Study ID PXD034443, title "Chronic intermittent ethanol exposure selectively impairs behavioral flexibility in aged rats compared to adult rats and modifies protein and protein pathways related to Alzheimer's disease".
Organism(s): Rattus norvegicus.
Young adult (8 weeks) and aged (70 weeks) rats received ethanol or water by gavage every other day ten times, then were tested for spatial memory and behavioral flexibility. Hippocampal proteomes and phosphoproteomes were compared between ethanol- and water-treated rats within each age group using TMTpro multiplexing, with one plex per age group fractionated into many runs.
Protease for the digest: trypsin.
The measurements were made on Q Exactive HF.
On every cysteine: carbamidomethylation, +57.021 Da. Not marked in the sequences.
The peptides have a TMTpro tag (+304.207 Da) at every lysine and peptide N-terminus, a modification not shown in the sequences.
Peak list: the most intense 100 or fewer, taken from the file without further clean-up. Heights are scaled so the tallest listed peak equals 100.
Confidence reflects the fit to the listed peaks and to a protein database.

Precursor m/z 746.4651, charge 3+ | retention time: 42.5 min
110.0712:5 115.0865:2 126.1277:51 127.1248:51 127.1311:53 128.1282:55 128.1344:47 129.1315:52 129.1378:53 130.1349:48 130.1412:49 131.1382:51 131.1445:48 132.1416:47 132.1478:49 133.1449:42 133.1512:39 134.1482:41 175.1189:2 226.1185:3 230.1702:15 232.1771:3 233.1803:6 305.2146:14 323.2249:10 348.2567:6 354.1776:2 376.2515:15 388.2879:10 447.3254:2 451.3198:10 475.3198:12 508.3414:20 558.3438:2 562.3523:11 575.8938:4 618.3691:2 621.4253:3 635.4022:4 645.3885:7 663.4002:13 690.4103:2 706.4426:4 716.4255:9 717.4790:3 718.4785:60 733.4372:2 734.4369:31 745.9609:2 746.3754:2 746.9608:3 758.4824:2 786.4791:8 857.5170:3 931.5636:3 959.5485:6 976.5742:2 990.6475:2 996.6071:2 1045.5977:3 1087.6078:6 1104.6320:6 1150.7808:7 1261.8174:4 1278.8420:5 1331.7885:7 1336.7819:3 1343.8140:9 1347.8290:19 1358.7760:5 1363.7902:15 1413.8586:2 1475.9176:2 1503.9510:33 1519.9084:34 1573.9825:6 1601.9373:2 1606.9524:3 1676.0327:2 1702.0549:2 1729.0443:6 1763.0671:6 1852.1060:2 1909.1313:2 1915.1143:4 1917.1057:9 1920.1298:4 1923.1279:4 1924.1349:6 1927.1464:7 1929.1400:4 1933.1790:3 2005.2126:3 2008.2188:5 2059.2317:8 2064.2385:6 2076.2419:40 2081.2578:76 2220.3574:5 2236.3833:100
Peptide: AVSTAPQQKPIGK
Probability: 0.99
Molecular formula: C82[13C]21H176N20[15N]6O27
Calculated monoisotopic mass: 2236.3725 Da
Error: +0.4 ppm
Bond coverage: 11 of 12
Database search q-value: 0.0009
Protein: non-specific serine/threonine protein kinase (Srpk2, A0A8I6GM61)
Protein positions: 415-427
Specificity: one end was not made by the enzyme
Ions assigned: 126.1277 -> reporter ion, 127.1248 -> reporter ion, 127.1311 -> reporter ion, 128.1282 -> reporter ion, 128.1344 -> reporter ion, 129.1315 -> reporter ion, 129.1378 -> reporter ion, 130.1349 -> reporter ion, 130.1412 -> reporter ion, 131.1382 -> reporter ion, 131.1445 -> reporter ion, 132.1416 -> reporter ion, 132.1478 -> reporter ion, 133.1449 -> reporter ion, 133.1512 -> reporter ion, 134.1482 -> reporter ion, 305.2146 -> cleaved tag, 348.2567 -> a1, 354.1776 -> internal-PQQ, 376.2515 -> b1, 447.3254 -> a2, 451.3198 -> y1, 475.3198 -> b2, 508.3414 -> y2, 562.3523 -> b3, 575.8938 -> y5^2, 621.4253 -> y3, 635.4022 -> a4, 645.3885 -> b4-H2O, 663.4002 -> b4, 706.4426 -> a5, 716.4255 -> b5-H2O, 718.4785 -> y4, 734.4369 -> b5, 786.4791 -> internal-PQQK, 931.5636 -> y12^2, 959.5485 -> b7, 1087.6078 -> b8, 1150.7808 -> y5, 1261.8174 -> y6-NH3, 1278.8420 -> y6, 1503.9510 -> y8, 1519.9084 -> b9, 1676.0327 -> y10, 1763.0671 -> y11